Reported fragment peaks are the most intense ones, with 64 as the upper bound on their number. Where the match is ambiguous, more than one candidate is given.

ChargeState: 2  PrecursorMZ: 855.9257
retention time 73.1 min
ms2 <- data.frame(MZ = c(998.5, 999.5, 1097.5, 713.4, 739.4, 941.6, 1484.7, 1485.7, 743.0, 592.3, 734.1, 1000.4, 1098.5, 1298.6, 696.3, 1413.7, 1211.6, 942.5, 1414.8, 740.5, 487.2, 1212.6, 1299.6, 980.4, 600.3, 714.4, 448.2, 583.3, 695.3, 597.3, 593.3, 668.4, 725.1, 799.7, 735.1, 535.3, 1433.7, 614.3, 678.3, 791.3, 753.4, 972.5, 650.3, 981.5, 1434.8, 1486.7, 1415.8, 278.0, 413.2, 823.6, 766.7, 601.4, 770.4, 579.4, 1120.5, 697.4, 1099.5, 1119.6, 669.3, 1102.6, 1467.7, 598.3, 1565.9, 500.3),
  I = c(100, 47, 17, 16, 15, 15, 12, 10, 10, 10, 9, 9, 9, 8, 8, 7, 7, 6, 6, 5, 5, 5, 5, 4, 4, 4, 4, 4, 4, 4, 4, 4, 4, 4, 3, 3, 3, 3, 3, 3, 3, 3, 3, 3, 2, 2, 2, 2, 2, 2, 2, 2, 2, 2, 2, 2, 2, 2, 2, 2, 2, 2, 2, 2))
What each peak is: y2 at 278.0; y4 at 448.2; y5 at 535.3; y6 at 592.3; y7 at 739.4; y9 at 941.6; y10 at 998.5; y11 at 1097.5; y12 at 1211.6; y13 at 1298.6; y14 at 1413.7; y15 at 1484.7; y15^2 at 743.0; b4 at 413.2; b5 at 500.3; b6 at 614.3; b7 at 713.4; b8 at 770.4; b10 at 972.5; b15 at 1433.7; y10-H2O at 980.4; y15-NH3 at 1467.7; y15-H2O^2 at 734.1; b6-NH3 at 597.3; b7-H2O at 695.3; b7-NH3 at 696.3; b8-NH3 at 753.4; y6+i at 593.3; b6-NH3+i at 598.3; b7-NH3+i at 697.4; b7+i at 714.4; y7+i at 740.5; y9+i at 942.5; y10+i at 999.5; y11+i at 1098.5; y12+i at 1212.6; y13+i at 1299.6; y14+i at 1414.8; b15+i at 1434.8; y15+i at 1485.7
Suggested sequence: IIADSNVGSDFGSGIMK (high, 99%)
PTMs: none
Formula: C73H119N19O26S
Theoretical neutral mass: 1709.8294 Da
Error: +4.3 ppm
Bond coverage: 12 of 16
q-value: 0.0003
Protein match: Valine--tRNA ligase (valS, Q5ZZL4)
Protein's organism: Mesomycoplasma hyopneumoniae
Precursor neutral mass: 1709.837 Da
Order not shown by the fragments: S9-D10, G14-I15, M16-K17

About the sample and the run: Species in the dataset: Mesomycoplasma hyopneumoniae 232 and Mycoplasma feriruminatoris. Sample details: strain: 232; material: cells; medium: Hayflick medium without glucose with 0.5% sodium pyruvate; time: 48 h growth. Enzyme: trypsin. Fragmentation: CID; instrument: LTQ Orbitrap Velos. Fragment masses are of low resolution, good to about 0.5 m/z.